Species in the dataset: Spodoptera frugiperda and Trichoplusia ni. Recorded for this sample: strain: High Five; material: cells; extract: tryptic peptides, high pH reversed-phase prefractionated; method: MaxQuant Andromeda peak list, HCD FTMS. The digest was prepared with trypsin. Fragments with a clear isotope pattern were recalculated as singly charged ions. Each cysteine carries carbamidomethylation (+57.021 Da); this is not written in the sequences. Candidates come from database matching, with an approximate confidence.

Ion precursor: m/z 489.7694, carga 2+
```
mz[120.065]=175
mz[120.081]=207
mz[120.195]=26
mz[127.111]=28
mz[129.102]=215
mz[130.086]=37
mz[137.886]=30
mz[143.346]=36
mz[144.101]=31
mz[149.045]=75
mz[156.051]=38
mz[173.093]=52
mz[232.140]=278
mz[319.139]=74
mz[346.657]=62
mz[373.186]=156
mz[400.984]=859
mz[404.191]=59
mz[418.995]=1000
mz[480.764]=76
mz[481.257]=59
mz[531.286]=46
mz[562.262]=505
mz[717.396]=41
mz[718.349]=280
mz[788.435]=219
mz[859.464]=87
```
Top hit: KLIM[Oxidation]SQAAT (good, 90%)
Elemental formula: C41H75N11O14S
Explained intensity: 15%
Bond coverage: 3 of 8
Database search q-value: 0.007
Species: Trichoplusia ni
Neutral mass: 977.524 Da
Order not shown by the fragments: K1-Q6
Marked peaks:
| m/z | ion |
|---|---|
| 120.065 | y1 |
| 717.396 | b6 |
| 788.435 | b7 |
| 859.464 | b8 |
| 173.093 | y2-H2O |
| 480.764 | p-H2O++ |
| 481.257 | p-NH3++ |